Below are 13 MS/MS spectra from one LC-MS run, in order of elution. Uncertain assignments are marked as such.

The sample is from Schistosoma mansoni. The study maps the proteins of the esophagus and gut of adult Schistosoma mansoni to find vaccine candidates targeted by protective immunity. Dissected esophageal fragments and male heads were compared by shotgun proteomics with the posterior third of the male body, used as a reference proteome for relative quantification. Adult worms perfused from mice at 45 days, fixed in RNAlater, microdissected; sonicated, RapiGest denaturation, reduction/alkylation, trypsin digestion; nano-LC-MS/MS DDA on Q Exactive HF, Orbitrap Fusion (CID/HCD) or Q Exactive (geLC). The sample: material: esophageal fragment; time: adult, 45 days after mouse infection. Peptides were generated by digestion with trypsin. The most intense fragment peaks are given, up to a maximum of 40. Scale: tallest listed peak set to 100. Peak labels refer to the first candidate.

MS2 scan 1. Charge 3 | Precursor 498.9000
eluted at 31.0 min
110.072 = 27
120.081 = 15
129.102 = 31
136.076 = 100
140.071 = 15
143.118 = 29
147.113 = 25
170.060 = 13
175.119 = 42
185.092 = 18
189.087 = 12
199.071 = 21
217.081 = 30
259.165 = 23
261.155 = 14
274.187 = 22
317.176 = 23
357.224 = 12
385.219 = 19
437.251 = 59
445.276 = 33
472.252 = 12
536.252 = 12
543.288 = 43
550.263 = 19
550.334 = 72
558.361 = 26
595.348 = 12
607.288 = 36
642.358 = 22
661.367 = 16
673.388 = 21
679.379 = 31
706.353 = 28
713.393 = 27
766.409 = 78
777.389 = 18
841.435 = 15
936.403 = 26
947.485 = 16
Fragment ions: 175.12 -> y_1 | 274.19 -> y_2 | 357.22 -> y_3-CH4SO | 472.25 -> y_4-CH4SO | 536.25 -> y_4 | 543.29 -> y_5-CH4SO | 607.29 -> y_5 | 642.36 -> y_6-CH4SO | 706.35 -> y_6 | 713.39 -> y_7-CH4SO | 777.39 -> y_7
Top hit: SGSAADTQAVADM(ox)VR
ID confidence: 90%
Backbone bonds with an ion: 6 of 14; Source protein: proteasome endopeptidase complex (G4V926); Location: 71-85; Taxon: Schistosoma mansoni; Observed mass: 1493.678 Da
Probable co-eluting peptide: YTREPSSDIANLK, charge 3, m/z 498.59; its peaks: 147.11 -> y_1 | 445.28 -> y_4 | 550.26 -> b_4 | 558.36 -> y_5 | 673.39 -> y_6 | 936.40 -> b_8

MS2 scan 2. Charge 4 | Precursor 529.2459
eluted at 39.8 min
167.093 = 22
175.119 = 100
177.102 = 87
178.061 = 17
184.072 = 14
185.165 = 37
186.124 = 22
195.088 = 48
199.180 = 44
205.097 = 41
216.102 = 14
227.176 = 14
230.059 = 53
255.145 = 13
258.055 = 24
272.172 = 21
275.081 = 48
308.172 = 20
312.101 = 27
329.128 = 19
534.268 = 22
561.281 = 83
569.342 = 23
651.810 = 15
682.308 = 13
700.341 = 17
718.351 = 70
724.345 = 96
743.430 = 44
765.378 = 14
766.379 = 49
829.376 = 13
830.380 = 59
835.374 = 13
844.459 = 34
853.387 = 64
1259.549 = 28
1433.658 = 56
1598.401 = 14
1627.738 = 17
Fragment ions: 175.12 -> y_1 | 258.06 -> b_2-NH3 | 275.08 -> b_2 | 308.17 -> internal LGH | 534.27 -> y_4 | 651.81 -> y_11(2+) | 700.34 -> y_6-H2O | 718.35 -> y_6 | 830.38 -> b_15-H2O(2+) | 1433.66 -> y_12 | 1627.74 -> y_14
Top hit: C(cam)NVLGHMQQGDRPSPFDR
ID confidence: 90%
Backbone bonds with an ion: 7 of 17; Observed mass: 2112.954 Da

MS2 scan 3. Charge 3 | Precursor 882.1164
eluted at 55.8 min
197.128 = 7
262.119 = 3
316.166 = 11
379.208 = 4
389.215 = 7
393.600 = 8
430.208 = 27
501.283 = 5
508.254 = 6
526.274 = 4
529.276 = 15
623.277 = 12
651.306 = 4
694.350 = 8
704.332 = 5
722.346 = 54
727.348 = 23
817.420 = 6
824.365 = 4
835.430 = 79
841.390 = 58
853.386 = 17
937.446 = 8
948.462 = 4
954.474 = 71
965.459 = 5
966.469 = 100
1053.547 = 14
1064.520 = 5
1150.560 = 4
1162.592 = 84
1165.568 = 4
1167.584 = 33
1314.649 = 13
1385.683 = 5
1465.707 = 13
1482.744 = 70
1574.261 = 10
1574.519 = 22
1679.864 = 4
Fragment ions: 197.13 -> internal PV | 262.12 -> internal FN | 316.17 -> internal PAF | 379.21 -> b_4 | 389.22 -> y_4 | 430.21 -> internal PAFN | 508.25 -> b_5 | 526.27 -> y_5 | 529.28 -> internal PAFNV | 623.28 -> b_6 | 694.35 -> a_7 | 704.33 -> b_7-H2O | 722.35 -> b_7 | 727.35 -> y_8 | 817.42 -> b_8-H2O | 824.37 -> y_9-NH3 | 835.43 -> b_8 | 841.39 -> y_9 | 937.45 -> y_10-NH3 | 948.46 -> b_9-H2O | 954.47 -> y_10 | 966.47 -> b_9 | 1053.55 -> y_11 | 1150.56 -> y_12-NH3 | 1162.59 -> b_11 | 1167.58 -> y_12 | 1314.65 -> y_13 | 1385.68 -> y_14 | 1465.71 -> y_15-NH3 | 1482.74 -> y_15
Top hit: LAGHEDVIMPVPAFNVINGGSHAGNK
ID confidence: 99%
Backbone bonds with an ion: 16 of 25; Source protein: Enolase (ENO, Q27877); Location: 137-162; Taxon: Schistosoma mansoni; Observed mass: 2643.327 Da

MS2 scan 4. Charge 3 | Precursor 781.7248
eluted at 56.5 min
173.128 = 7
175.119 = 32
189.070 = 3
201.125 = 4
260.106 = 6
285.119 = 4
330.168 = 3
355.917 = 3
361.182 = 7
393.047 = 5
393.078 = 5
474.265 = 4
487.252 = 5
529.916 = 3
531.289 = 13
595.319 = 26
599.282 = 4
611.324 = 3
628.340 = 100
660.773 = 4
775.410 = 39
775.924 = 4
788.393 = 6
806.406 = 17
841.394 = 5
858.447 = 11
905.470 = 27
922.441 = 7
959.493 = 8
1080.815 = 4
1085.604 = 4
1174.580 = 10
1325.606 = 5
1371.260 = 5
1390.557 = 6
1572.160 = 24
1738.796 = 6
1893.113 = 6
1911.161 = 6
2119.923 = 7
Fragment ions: 173.13 -> internal TV-CO | 175.12 -> y_1 | 201.13 -> internal TV | 361.18 -> y_3 | 474.27 -> y_4 | 531.29 -> y_5 | 611.32 -> y_6-NH3 | 628.34 -> y_6 | 775.41 -> y_7 | 788.39 -> b_7-H2O | 806.41 -> b_7 | 858.45 -> y_8-CH4SO | 905.47 -> b_8 | 922.44 -> y_8 | 959.49 -> y_9-CH4SO | 1174.58 -> y_12-CH4SO | 1325.61 -> y_13
Top hit: KDLYANTVLSGGTTM(ox)FPGIADR
ID confidence: 90%
Backbone bonds with an ion: 10 of 21; Source protein: Actin-2 (P53471); Location: 292-313; Taxon: Schistosoma mansoni; Observed mass: 2342.153 Da

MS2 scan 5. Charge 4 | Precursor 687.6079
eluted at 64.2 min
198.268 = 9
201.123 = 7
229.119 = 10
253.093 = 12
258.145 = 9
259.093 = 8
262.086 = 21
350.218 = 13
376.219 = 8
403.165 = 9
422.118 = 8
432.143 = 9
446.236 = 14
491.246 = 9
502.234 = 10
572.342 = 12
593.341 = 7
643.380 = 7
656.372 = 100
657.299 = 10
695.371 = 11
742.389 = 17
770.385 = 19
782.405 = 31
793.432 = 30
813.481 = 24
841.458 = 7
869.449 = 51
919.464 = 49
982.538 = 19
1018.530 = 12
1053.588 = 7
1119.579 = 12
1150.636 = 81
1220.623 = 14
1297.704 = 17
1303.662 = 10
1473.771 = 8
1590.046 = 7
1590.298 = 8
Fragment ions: 258.15 -> y_2-NH3 | 350.22 -> b_3 | 376.22 -> y_3 | 593.34 -> b_5 | 695.37 -> y_6 | 782.41 -> y_7 | 841.46 -> a_7 | 869.45 -> b_7 | 919.46 -> y_8 | 982.54 -> b_8 | 1018.53 -> y_9 | 1119.58 -> y_10 | 1220.62 -> y_11 | 1303.66 -> y_12-CH4SO | 1473.77 -> y_14-CH4SO
Top hit: VIHDKFEIVEGLM(ox)TTVHSFTATQK
ID confidence: 90%
Backbone bonds with an ion: 11 of 23; Observed mass: 2746.402 Da

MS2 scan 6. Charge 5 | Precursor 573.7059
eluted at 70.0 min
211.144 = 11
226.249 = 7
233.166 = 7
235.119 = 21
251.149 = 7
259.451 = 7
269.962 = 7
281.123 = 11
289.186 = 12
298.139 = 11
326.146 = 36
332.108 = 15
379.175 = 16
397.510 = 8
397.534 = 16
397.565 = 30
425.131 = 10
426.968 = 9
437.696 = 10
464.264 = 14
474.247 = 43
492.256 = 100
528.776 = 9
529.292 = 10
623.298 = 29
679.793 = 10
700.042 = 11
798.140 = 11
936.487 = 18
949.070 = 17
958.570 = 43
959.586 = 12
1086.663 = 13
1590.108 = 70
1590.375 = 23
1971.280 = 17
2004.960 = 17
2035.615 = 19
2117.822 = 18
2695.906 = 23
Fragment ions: 289.19 -> y_3 | 298.14 -> internal PEA | 326.15 -> internal PGGN | 379.18 -> b_4 | 464.26 -> a_5 | 474.25 -> b_5-H2O | 492.26 -> b_5 | 623.30 -> b_6 | 958.57 -> y_9 | 1086.66 -> y_10
Top hit: HGPSLMPGGNPEAWPHIKPIFQAIAAK
ID confidence: 60%
Observed mass: 2863.493 Da

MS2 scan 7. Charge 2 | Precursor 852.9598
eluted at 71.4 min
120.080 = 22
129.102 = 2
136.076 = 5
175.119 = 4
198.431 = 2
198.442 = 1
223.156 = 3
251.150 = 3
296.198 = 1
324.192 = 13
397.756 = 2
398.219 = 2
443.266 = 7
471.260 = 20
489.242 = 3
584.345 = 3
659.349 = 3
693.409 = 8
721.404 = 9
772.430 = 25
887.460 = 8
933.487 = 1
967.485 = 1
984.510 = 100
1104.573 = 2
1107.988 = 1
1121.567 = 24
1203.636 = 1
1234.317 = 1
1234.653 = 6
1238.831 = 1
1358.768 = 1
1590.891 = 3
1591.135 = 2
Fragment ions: 120.08 -> immonium F | 175.12 -> y_1 | 223.16 -> internal LH-CO | 251.15 -> internal LH | 296.20 -> a_3 | 324.19 -> b_3 | 398.22 -> internal FLH | 443.27 -> a_4 | 471.26 -> b_4 | 489.24 -> y_5 | 584.35 -> b_5 | 659.35 -> y_7 | 693.41 -> a_6 | 721.40 -> b_6 | 772.43 -> y_8 | 887.46 -> y_9 | 933.49 -> b_8 | 967.49 -> y_10-NH3 | 984.51 -> y_10 | 1121.57 -> y_11 | 1234.65 -> y_12
Top hit: (pyro)-QIVFLHPDLGIGGAER
ID confidence: 99%
Backbone bonds with an ion: 9 of 15; Source protein: Alpha-1,3/1,6-mannosyltransferase ALG2 (G4VG79); Location: 4-19; Taxon: Schistosoma mansoni; Observed mass: 1703.905 Da

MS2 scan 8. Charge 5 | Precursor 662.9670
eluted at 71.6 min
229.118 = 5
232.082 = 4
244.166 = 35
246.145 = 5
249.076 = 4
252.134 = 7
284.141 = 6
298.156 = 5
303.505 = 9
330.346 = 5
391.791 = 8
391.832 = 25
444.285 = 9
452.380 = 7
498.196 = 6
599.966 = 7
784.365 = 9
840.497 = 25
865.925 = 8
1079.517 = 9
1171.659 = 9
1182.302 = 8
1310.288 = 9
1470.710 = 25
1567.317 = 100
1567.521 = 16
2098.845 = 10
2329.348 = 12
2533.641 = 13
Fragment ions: 244.17 -> y_2 | 444.29 -> y_4 | 498.20 -> b_5 | 840.50 -> y_7 | 865.93 -> b_15(2+) | 1470.71 -> b_13
Top hit: DSTGHQFVTRLNNIFIIGKSNKPWISLPK
ID confidence: 60%
Observed mass: 3309.799 Da

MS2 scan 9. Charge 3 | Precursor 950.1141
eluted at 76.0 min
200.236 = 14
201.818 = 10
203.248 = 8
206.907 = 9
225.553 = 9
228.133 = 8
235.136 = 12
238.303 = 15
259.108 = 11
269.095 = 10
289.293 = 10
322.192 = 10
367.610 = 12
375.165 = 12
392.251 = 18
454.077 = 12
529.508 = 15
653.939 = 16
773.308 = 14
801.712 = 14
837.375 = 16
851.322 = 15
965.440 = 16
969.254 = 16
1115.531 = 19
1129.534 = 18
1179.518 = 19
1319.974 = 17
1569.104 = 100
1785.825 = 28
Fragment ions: 259.11 -> b_2 | 837.38 -> y_7 | 965.44 -> y_8 | 1115.53 -> y_10-CH4SO | 1179.52 -> y_10
Top hit: (pyro)-QFGSDGYFIRPTVFADVQDEM(ox)SIAR
ID confidence: 60%
Observed mass: 2847.320 Da

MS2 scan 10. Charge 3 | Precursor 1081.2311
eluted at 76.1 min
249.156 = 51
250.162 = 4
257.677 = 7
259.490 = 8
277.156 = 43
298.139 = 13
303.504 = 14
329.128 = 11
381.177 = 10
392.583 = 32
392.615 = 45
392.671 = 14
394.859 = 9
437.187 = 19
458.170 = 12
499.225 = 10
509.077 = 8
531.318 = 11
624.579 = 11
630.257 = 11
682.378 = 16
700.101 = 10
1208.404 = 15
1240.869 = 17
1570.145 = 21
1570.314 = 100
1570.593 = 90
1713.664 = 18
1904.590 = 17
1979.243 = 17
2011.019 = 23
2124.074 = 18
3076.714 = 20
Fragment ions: 249.16 -> a_2 | 277.16 -> b_2 | 298.14 -> internal PAE | 329.13 -> internal C(cam)PA | 437.19 -> b_3 | 458.17 -> internal C(cam)PAE | 531.32 -> y_5 | 2011.02 -> y_18 | 2124.07 -> y_19
Top hit: IYC(cam)PAETAVLLASYQYLIRNEANGPSTVK
ID confidence: 60%
Observed mass: 3240.671 Da

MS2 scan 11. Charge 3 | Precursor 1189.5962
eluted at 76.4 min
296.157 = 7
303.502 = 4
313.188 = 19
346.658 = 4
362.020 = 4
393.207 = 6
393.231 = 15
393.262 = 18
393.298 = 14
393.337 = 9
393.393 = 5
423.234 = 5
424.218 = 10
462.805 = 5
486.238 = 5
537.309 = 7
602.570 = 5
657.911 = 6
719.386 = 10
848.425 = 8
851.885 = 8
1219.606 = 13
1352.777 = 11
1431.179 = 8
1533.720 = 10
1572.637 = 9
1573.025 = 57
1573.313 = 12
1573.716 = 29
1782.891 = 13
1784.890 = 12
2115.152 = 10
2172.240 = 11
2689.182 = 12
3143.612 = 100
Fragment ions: 296.16 -> b_3-NH3 | 313.19 -> b_3 | 423.23 -> b_4-H2O | 424.22 -> b_4-NH3 | 537.31 -> b_5-NH3 | 719.39 -> y_6 | 848.43 -> y_7 | 1219.61 -> y_11 | 1533.72 -> y_14 | 1782.89 -> y_17-CH4SO
Top hit: QLAQIDGTLNTIDSHIEALENAGTNVEVLNAM(ox)R
ID confidence: 60%
Observed mass: 3565.767 Da

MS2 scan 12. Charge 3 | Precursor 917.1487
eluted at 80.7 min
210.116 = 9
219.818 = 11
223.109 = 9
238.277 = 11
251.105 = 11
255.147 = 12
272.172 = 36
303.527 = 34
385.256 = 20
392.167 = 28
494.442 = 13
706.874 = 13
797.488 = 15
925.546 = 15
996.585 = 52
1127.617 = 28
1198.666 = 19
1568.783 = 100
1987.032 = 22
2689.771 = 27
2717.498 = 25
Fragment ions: 255.15 -> y_2-NH3 | 272.17 -> y_2 | 385.26 -> y_3 | 797.49 -> y_7 | 925.55 -> y_8 | 996.59 -> y_9 | 1127.62 -> y_10 | 1198.67 -> y_11
Top hit: SKSVNSAVQQM(ox)VYLAMAQALEVIPR
ID confidence: 90%
Backbone bonds with an ion: 7 of 24; Source protein: T-complex protein 1 subunit gamma (A0A3Q0KEY1); Location: 430-454; Taxon: Schistosoma mansoni; Observed mass: 2748.424 Da

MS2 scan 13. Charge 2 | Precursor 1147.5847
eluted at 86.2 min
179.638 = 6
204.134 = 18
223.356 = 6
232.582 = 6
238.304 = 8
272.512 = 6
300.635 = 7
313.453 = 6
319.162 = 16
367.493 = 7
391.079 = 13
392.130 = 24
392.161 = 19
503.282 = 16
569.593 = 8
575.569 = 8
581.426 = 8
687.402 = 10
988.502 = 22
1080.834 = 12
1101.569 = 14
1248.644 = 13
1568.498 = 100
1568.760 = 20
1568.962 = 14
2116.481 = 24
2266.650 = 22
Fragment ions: 204.13 -> y_2 | 319.16 -> y_3 | 503.28 -> y_5 | 687.40 -> y_7 | 988.50 -> y_10 | 1101.57 -> y_11 | 1248.64 -> y_12
Top hit: LGTGLDDLNFFIGDEALALDGK
ID confidence: 90%
Backbone bonds with an ion: 7 of 21; Source protein: Prolyl oligopeptidase (S09 family) (A0A3Q0KVF2); Location: 51-72; Taxon: Schistosoma mansoni; Observed mass: 2293.155 Da